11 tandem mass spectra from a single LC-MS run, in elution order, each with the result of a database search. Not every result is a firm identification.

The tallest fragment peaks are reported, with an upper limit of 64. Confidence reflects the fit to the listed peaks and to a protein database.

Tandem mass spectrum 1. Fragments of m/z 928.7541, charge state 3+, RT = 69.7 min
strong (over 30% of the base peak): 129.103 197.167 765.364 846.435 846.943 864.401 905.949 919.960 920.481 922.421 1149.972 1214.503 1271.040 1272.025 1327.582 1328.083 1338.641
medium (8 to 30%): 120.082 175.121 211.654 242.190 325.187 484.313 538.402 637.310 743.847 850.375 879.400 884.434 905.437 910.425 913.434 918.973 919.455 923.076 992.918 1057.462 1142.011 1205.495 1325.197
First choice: no reliable match
Neutral mass: 2783.240 Da

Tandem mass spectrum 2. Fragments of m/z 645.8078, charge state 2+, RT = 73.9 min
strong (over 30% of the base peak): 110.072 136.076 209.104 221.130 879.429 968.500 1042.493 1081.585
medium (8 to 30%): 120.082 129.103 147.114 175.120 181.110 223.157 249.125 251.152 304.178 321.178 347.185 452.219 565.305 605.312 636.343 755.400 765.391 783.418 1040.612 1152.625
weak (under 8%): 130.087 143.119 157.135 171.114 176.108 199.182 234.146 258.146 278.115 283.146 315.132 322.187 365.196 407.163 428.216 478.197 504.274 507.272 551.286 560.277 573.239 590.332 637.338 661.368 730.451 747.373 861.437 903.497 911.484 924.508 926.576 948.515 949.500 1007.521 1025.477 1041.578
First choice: TFYNQ(deam)AIMSSK
Chance of being right: 98%
Modified residues: deamidation on Q5 | Precursor error: +3.8 ppm | Share of listed intensity explained: 45% | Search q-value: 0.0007 | Neutral mass: 1289.601 Da | Residues whose order the peaks leave open: T1-F2
Fragment annotation: 120.082 (imm. F) | 129.103 (y1-H2O) | 130.087 (y1-NH3) | 136.076 (imm. Y) | 147.114 (y1) | 221.130 (a2) | 234.146 (y2) | 249.125 (b2) | 278.115 (internal-YN) | 315.132 (internal-NQ(deam)A) | 321.178 (y3) | 428.216 (internal-NQ(deam)AI) | 452.219 (y4) | 478.197 (internal-YNQ(deam)A) | 565.305 (y5) | 636.343 (y6) | 747.373 (y7-H2O) | 765.391 (y7) | 879.429 (y8) | 1042.493 (y9)

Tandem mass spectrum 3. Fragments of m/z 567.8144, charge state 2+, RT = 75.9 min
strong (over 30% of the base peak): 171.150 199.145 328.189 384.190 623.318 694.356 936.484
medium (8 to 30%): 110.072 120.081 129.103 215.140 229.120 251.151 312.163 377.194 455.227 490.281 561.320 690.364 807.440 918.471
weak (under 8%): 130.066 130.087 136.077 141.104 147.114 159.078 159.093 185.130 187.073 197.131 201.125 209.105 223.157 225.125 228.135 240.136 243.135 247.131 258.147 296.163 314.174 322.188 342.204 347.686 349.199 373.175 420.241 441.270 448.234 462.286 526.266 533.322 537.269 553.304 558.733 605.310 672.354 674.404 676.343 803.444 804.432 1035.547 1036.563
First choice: VVEIAPAAHLD
Chance of being right: 99%
Modified residues: none | Precursor error: +5.4 ppm | Share of listed intensity explained: 79% | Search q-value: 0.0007 | Neutral mass: 1133.614 Da | Residues whose order the peaks leave open: L10-D11
Fragment annotation: 110.072 (imm. H) | 171.150 (a2) | 185.130 (internal-IA) | 199.145 (b2) | 209.105 (internal-AH) | 215.140 (internal-EI-CO) | 223.157 (internal-HL-CO) | 225.125 (internal-EI-H2O) | 229.120 (y2-H2O) | 240.136 (internal-APA) | 243.135 (internal-EI) | 247.131 (y2) | 251.151 (internal-HL) | 296.163 (internal-EIA-H2O) | 312.163 (y6^2) | 314.174 (internal-EIA) | 322.188 (internal-AHL) | 328.189 (b3) | 342.204 (internal-VEI) | 377.194 (internal-PAAH) | 384.190 (y3) | 441.270 (b4) | 455.227 (y4) | 490.281 (internal-PAAHL) | 526.266 (y5) | 605.310 (y6-H2O) | 623.318 (y6) | 676.343 (y7-H2O) | 694.356 (y7) | 807.440 (y8) | 918.471 (y9-H2O) | 936.484 (y9) | 1035.547 (y10)

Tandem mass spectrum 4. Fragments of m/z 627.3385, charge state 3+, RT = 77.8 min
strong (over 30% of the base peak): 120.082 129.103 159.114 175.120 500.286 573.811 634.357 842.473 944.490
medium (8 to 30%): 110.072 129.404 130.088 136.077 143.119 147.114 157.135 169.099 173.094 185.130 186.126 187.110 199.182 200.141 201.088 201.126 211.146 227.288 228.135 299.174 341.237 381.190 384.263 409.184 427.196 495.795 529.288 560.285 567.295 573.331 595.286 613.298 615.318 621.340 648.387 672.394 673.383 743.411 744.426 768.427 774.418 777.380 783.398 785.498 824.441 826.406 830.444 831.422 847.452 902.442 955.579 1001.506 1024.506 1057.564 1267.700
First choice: SVH(ox)SSVPLLNSKDPIDR
Chance of being right: 75%
Neutral mass: 1878.994 Da
Fragment annotation: 110.072 (imm. H) | 159.114 (a2) | 169.099 (b2-H2O) | 175.120 (y1) | 187.110 (b2) | 200.141 (internal-LN-CO) | 211.146 (internal-PL) | 228.135 (internal-LN) | 409.184 (b4-H2O) | 427.196 (b4) | 500.286 (y4) | 529.288 (y9^2) | 595.286 (b6-H2O) | 613.298 (b6) | 615.318 (y5) | 621.340 (parent-H2O^3) | 634.357 (y11^2) | 743.411 (y6) | 830.444 (y7) | 847.452 (y15^2) | 944.490 (y8) | 1057.564 (y9) | 1267.700 (y11)

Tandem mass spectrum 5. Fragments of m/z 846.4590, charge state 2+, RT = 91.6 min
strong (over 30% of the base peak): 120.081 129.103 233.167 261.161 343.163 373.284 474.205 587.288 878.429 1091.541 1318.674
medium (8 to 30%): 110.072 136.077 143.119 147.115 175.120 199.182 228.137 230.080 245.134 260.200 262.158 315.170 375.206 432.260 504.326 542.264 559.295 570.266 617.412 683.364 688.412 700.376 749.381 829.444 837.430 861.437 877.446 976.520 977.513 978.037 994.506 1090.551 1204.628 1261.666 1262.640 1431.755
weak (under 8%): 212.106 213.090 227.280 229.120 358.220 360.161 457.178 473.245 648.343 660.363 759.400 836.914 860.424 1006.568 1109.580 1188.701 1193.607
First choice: LFIGGLNVQ(deam)TSESGLR
Chance of being right: 60%
Could also be: LFIGGLN(deam)VQTSESGLR - 35%
Neutral mass: 1690.903 Da
Fragment annotation, taking the likeliest candidate: 120.081 (imm. F) | 175.120 (y1) | 228.137 (internal-IGG) | 233.167 (a2) | 261.161 (b2) | 343.163 (internal-NVQ(deam)) | 375.206 (internal-FIGG) | 432.260 (y4) | 648.343 (y6) | 749.381 (y7) | 860.424 (y8-H2O) | 878.429 (y8) | 1091.541 (y10) | 1204.628 (y11) | 1318.674 (y13) | 1431.755 (y14)

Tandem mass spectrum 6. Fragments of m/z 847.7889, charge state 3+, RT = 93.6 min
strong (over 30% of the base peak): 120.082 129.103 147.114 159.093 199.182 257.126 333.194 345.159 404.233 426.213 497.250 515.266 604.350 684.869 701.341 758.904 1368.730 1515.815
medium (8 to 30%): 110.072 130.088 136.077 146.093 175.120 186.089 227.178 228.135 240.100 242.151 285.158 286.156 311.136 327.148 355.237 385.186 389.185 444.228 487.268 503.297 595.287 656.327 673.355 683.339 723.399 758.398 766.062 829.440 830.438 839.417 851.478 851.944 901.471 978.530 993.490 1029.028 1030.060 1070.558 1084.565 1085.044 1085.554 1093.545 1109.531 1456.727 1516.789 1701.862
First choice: IIQQAGQVWFPDSAFKTYQAIK at M+2
Chance of being right: 90%
Modified residues: none | Share of listed intensity explained: 41% | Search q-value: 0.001 | Neutral mass: 2540.345 Da (M+2 peak) | Residues whose order the peaks leave open: G6-V8, P11-K16, T17-I21
Fragment annotation: 120.082 (imm. F) | 129.103 (y1-H2O) | 130.088 (y1-NH3) | 136.077 (imm. Y) | 147.114 (y1) | 159.093 (imm. W) | 199.182 (a2) | 227.178 (b2) | 257.126 (internal-QAG) | 285.158 (internal-GQV) | 355.237 (b3) | 385.186 (internal-QQAG) | 684.869 (y12^2) | 723.399 (y6) | 758.398 (y13^2) | 758.904 (y13^2 13C) | 993.490 (y17^2) | 1029.028 (y18^2) | 1084.565 (y19-NH3^2) | 1368.730 (y12) | 1515.815 (y13) | 1701.862 (y14)

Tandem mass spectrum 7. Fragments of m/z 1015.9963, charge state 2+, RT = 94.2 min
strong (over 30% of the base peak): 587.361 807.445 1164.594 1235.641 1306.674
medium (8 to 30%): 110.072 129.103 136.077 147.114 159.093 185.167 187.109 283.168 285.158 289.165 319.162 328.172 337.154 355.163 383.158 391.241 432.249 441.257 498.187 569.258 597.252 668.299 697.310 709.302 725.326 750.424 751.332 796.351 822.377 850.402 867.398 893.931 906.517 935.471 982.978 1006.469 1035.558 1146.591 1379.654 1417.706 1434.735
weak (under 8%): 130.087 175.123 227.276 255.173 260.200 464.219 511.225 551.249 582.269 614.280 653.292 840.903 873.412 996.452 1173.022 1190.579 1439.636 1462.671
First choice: D(-h2o)VDDGLQAAEEVGYPVMIK
Chance of being right: 30%
Could also be: DVD(-h2o)DGLQAAEEVGYPVMIK - 30%; DVDD(-h2o)GLQAAEEVGYPVMIK - 30%
Neutral mass: 2029.978 Da
Fragment annotation, taking the likeliest candidate: 129.103 (y1-H2O) | 130.087 (y1-NH3) | 136.077 (imm. Y) | 147.114 (y1) | 260.200 (y2) | 328.172 (internal-PVM) | 391.241 (y3) | 441.257 (internal-PVMI) | 569.258 (a6) | 587.361 (y5) | 597.252 (b6) | 750.424 (y6) | 796.351 (b8) | 807.445 (y7) | 867.398 (b9) | 906.517 (y8) | 1035.558 (y9) | 1146.591 (y10-H2O) | 1164.594 (y10) | 1235.641 (y11) | 1306.674 (y12) | 1417.706 (y13-NH3) | 1434.735 (y13)

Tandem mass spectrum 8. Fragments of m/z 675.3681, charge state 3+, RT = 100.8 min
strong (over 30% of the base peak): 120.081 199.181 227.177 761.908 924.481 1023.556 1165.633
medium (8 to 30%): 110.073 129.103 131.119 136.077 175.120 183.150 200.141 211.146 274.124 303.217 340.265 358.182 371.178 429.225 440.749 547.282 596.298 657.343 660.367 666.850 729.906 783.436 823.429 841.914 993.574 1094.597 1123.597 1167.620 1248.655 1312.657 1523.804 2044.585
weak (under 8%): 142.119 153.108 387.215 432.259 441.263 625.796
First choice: LILC(cam)PLM(ox)AAVTYIDEKR at M+2
Chance of being right: 98%
Modified residues: carbamidomethylation on C4 and oxidation on M7 | Share of listed intensity explained: 63% | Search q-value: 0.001 | Neutral mass: 2023.082 Da (M+2 peak) | Residues whose order the peaks leave open: P5-L6
Fragment annotation: 136.077 (imm. Y) | 175.120 (y1) | 183.150 (internal-PL-CO) | 199.181 (a2) | 211.146 (internal-PL) | 227.177 (b2) | 274.124 (internal-LC(cam)) | 303.217 (y2) | 340.265 (b3) | 358.182 (internal-PLM(ox)) | 371.178 (internal-LC(cam)P) | 432.259 (y3) | 547.282 (y4) | 660.367 (y5) | 729.906 (y13-CH4SO^2) | 761.908 (y13^2) | 823.429 (y6) | 841.914 (y14^2) | 924.481 (y7) | 1023.556 (y8) | 1094.597 (y9) | 1165.633 (y10) | 1312.657 (y11)

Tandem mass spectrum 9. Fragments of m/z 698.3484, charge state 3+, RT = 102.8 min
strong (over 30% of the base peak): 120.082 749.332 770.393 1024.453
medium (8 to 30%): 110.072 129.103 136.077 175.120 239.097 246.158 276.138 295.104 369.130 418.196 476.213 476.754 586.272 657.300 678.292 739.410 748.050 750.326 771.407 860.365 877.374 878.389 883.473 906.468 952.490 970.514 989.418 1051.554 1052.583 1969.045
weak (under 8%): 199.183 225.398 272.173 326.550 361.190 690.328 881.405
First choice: FSDHVALLSVFQAW(ox)DDAR
Chance of being right: 90%
Modified residues: oxidation on W14 | Precursor error: +10.5 ppm | Share of listed intensity explained: 69% | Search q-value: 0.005 | Neutral mass: 2092.023 Da | Residues whose order the peaks leave open: F1-V5
Fragment annotation: 110.072 (imm. H) | 120.082 (imm. F) | 175.120 (y1) | 246.158 (y2) | 276.138 (internal-FQ) | 361.190 (y3) | 476.213 (y4) | 476.754 (b9-H2O^2) | 586.272 (b5) | 657.300 (b6) | 678.292 (y5) | 749.332 (y6) | 770.393 (b7) | 860.365 (y7-NH3) | 877.374 (y7) | 883.473 (b8) | 952.490 (b9-H2O) | 970.514 (b9) | 1024.453 (y8) | 1051.554 (b10-H2O)

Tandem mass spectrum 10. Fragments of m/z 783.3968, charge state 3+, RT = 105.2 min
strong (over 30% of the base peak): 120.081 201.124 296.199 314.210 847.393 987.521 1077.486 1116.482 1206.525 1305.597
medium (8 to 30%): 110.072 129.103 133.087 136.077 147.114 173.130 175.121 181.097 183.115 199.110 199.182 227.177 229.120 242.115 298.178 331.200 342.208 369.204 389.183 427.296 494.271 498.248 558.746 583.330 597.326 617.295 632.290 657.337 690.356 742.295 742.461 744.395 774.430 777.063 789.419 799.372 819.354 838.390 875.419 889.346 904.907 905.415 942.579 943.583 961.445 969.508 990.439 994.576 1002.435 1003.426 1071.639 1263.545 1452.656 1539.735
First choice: ISLLLDPGSFVESDMFVEH(cam)R
Chance of being right: 90%
Modified residues: carbamidomethylation on H19 | Precursor error: +7.1 ppm | Share of listed intensity explained: 57% | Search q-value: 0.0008 | Neutral mass: 2347.169 Da | Residues whose order the peaks leave open: I1-S2, P7-S9, F16-V17
Fragment annotation: 110.072 (imm. H) | 120.081 (imm. F) | 173.130 (a2) | 175.121 (y1) | 183.115 (b2-H2O) | 199.182 (internal-LL-CO) | 201.124 (b2) | 227.177 (internal-LL) | 229.120 (internal-LD) | 242.115 (internal-PGS) | 296.199 (b3-H2O) | 314.210 (b3) | 369.204 (y2) | 389.183 (internal-PGSF) | 427.296 (b4) | 498.248 (y3) | 617.295 (internal-PGSFVE) | 744.395 (y5) | 838.390 (y14-H2O^2) | 847.393 (y14^2) | 875.419 (y6) | 904.907 (y15^2) | 905.415 (y15^2 13C) | 961.445 (y16^2) | 990.439 (y7) | 1077.486 (y8) | 1206.525 (y9) | 1305.597 (y10) | 1452.656 (y11)

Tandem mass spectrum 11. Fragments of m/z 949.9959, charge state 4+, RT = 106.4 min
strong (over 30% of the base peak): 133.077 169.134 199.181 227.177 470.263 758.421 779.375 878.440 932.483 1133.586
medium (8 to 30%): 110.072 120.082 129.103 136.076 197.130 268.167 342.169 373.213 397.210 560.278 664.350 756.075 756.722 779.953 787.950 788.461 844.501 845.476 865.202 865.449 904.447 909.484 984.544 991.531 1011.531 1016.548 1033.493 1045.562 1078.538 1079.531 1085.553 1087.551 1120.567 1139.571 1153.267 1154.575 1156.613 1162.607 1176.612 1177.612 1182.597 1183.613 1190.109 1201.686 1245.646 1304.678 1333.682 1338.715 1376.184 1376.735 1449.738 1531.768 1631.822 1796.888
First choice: LLLPVAEYFSGVQ(deam)LPPHLSPFVTEKEGDYVPPEK
Chance of being right: 65%
Could also be: LLLPVAEYFSGVQLPPHLSPFVTEKEGDYVPPEK at M+1 - 15%
Neutral mass: 3795.954 Da
Fragment annotation, taking the likeliest candidate: 110.072 (imm. H) | 120.082 (imm. F) | 129.103 (y1-H2O) | 136.076 (imm. Y) | 199.181 (a2) | 227.177 (b2) | 268.167 (internal-PVA) | 373.213 (y3) | 397.210 (internal-PVAE) | 470.263 (y4) | 560.278 (internal-PVAEY) | 904.447 (y8) | 1033.493 (y9) | 1133.586 (y20^2) | 1153.267 (y31^3) | 1190.109 (y21^2) | 1245.646 (b23-NH3^2) | 1376.184 (y25^2) | 1449.738 (y26^2)

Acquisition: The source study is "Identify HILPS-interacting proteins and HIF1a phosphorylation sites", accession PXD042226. Taxon: Homo sapiens. Sample details: material: RNA pull-down eluate; treatment: bait: biotinylated sense HILPS RNA. The peptides result from digestion with trypsin. These are HCD spectra acquired on Q Exactive.